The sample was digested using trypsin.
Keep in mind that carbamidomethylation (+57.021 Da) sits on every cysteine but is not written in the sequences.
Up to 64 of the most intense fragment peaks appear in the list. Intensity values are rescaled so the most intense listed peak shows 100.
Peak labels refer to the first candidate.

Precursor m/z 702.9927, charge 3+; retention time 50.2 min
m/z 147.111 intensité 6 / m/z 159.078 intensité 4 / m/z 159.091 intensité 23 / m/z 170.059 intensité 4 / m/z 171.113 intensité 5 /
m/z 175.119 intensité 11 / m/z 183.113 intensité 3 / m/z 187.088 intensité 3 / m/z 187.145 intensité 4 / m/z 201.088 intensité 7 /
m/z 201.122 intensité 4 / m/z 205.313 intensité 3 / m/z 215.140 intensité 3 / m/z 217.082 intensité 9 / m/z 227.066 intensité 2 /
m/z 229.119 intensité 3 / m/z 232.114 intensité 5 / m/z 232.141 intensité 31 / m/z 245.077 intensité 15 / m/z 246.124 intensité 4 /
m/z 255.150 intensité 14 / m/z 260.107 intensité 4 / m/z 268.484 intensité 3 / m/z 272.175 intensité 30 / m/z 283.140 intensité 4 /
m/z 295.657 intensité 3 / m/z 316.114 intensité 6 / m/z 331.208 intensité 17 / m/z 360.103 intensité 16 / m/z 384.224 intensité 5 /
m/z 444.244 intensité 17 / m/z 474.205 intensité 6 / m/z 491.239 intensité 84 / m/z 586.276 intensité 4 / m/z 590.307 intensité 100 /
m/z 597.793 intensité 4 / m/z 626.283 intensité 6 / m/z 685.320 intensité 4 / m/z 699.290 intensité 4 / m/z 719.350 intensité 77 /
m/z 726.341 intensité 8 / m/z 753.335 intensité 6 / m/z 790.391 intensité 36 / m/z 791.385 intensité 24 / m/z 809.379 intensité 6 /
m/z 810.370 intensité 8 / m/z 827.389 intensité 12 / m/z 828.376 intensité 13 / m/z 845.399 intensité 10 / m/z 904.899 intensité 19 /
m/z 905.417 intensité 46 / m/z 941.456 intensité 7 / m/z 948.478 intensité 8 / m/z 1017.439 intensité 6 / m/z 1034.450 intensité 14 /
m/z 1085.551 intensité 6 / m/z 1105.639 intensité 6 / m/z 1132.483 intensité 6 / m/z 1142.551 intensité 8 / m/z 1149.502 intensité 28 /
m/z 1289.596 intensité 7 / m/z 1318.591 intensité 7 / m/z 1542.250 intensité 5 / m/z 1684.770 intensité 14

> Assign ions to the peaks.
m/z 175.12: y1 +R
m/z 232.14: y2 +G
m/z 331.21: y3 +V
m/z 491.24: y4 +C
m/z 246.12: y4²⁺
m/z 590.31: y5 +V
m/z 295.66: y5²⁺
m/z 719.35: y6 +E
m/z 790.39: y7 +A
m/z 905.42: y8 +D
m/z 1034.45: y9 +E
m/z 171.11: b2 +LG
m/z 384.22: b4 +VN
m/z 586.28: b6 +SD
m/z 845.40: b9 +GTT
m/z 1017.44: y9-NH3
m/z 626.28: b7-NH3
m/z 726.34: b8-H2O
m/z 827.39: b9-H2O
m/z 828.38: b9-NH3
m/z 941.46: b10-NH3
m/z 159.08: int GT
m/z 187.15: int TI-CO
m/z 201.09: int AE
m/z 201.12: int ID-CO
m/z 215.14: int TI
m/z 217.08: int DE-CO
m/z 227.07: int DE-H2O
m/z 229.12: int ID
m/z 232.11: int VC-CO
m/z 245.08: int DE
m/z 260.11: int VC
m/z 316.11: int EDA
m/z 360.10: int DED

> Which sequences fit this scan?
LGVNSDGTTIDEDAEVCVGR (prob. 99%)